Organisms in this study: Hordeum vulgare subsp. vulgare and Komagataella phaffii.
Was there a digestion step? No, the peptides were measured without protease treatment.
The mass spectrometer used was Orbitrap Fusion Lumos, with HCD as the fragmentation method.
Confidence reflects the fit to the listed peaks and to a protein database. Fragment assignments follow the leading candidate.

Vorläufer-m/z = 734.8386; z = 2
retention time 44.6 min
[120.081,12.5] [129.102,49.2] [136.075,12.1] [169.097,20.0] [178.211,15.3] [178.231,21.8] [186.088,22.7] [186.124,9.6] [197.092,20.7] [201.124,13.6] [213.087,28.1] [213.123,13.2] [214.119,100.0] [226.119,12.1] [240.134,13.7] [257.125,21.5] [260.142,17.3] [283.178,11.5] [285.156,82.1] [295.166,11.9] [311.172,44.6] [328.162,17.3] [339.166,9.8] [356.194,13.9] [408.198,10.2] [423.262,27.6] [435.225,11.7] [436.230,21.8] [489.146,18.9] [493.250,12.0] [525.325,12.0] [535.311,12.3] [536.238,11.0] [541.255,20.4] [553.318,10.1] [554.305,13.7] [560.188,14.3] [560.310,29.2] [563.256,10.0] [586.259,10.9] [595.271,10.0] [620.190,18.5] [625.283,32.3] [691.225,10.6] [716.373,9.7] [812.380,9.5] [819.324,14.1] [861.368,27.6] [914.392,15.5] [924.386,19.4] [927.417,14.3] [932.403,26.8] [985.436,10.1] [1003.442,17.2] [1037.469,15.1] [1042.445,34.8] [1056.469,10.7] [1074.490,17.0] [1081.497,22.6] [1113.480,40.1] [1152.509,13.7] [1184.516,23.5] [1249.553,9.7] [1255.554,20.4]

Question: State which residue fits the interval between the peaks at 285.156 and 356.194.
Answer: The spacing comes out at 71.038. That corresponds to alanine (A), residue mass 71.037.

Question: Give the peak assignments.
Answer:
y2 +LY 295.166
y3 +K 423.262
y4 +M 554.305
y7 +DEE 927.417
y8 +D 1042.445
y9 +A 1113.480
y10 +A 1184.516
y11 +A 1255.554
b2 +VN 214.119
b3 +A 285.156
b4 +A 356.194
b2-NH3 197.092
b4-NH3 339.166
a2 186.124
internal-NAA 257.125
internal-NAAA 328.162
internal-DDEE 489.146
imm. Y 136.075

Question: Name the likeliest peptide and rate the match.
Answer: VNAAADDEEMKLY (very high, 99%)

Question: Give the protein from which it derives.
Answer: Predicted protein (LOC123450342, F2EE63, Hordeum vulgare), residues 101 to 113; number of other genes with the same peptide: 2.